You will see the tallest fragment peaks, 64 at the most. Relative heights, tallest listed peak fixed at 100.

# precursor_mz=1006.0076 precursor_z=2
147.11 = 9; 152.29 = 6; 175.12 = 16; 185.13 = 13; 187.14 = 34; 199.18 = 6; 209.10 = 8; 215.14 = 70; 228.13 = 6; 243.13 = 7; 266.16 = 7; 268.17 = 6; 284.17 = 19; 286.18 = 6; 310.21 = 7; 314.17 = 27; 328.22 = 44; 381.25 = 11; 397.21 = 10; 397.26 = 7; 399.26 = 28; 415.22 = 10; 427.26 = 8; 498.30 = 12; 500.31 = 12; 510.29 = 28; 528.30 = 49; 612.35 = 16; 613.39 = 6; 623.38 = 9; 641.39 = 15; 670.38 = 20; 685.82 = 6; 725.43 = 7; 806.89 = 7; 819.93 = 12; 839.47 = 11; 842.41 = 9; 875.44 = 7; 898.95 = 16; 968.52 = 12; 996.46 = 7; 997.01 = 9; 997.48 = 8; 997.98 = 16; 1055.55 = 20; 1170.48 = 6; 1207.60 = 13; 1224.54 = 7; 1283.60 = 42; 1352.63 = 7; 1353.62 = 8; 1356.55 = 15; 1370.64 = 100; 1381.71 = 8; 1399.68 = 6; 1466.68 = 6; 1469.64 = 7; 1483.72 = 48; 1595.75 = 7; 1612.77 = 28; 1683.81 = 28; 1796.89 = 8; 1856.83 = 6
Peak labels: 147.11: y1, 284.17: y2, 397.26: y3, 498.30: y4, 612.35: y5, 725.43: y6, 839.47: y7, 968.52: y8, 1055.55: y9, 1283.60: y10, 1370.64: y11, 685.82: y11²⁺, 1483.72: y12, 1612.77: y13, 806.89: y13²⁺, 1683.81: y14, 842.41: y14²⁺, 1796.89: y15, 898.95: y15²⁺, 215.14: b2, 328.22: b3, 399.26: b4, 528.30: b5, 641.39: b6, 1399.68: b12, 266.16: y2-H2O, 1352.63: y11-H2O, 1353.62: y11-NH3, 1595.75: y13-NH3, 310.21: b3-H2O, 381.25: b4-H2O, 510.29: b5-H2O, 623.38: b6-H2O, 187.14: a2, 500.31: a5, 613.39: a6, 997.01: parent-H2O²⁺, 185.13: int LA, 228.13: int NL, 243.13: int EI, 314.17: int LAE, 427.26: int LLAE
Proposed sequence: TLLAEISC[+125.0477]SENLNTLHK
Estimated probability: 99%
Modified residues: N-ethylmaleimide on C8; Molecular formula: C86H143N23O30S; Precursor error: -4.2 ppm; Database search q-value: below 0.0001; Protein: Uncharacterized protein DmX (Rbcn-3A, Q24593); Protein positions: 948-964; Taxon: Drosophila melanogaster; Residues whose order the peaks leave open: T1-L2

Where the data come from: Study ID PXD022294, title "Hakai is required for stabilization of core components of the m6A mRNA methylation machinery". This sample is of Drosophila melanogaster origin. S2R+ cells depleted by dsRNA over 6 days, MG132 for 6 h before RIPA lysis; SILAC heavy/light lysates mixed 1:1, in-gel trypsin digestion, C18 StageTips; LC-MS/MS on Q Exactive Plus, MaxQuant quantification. Conditions of this sample: strain: S2R+; material: cells; genotype: control knockdown (lacZ dsRNA). The peptides come from proteins digested with trypsin. Fragmentation: HCD; instrument: Q Exactive Plus.